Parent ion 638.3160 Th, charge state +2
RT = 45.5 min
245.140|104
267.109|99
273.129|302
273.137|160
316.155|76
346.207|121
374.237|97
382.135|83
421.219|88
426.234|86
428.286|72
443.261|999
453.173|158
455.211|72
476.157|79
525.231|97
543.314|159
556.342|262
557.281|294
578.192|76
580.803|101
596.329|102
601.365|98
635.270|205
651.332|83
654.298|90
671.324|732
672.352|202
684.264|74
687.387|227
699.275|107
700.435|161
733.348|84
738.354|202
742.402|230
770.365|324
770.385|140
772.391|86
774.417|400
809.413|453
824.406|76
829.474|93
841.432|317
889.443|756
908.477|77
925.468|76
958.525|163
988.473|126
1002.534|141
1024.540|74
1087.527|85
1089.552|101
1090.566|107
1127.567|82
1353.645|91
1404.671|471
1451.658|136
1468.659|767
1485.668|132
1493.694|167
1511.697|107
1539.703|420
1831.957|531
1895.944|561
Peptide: GESIDSMIPAQK (prob. 0.99)
Modifications: none
Molecular formula: C53H90N14O20S
Monoisotopic mass: 1274.6177 Da
Intensity explained: 23%
Marked peaks: y3 at 346.207, y4-NH3 at 426.234, y4 at 443.261, y5 at 556.342, y6 at 687.387, y7 at 774.417, y8 at 889.443, y9 at 1002.534, y10 at 1089.552

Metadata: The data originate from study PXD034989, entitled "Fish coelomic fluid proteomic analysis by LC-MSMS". The protease used was trypsin. Instrument = timsTOF Pro.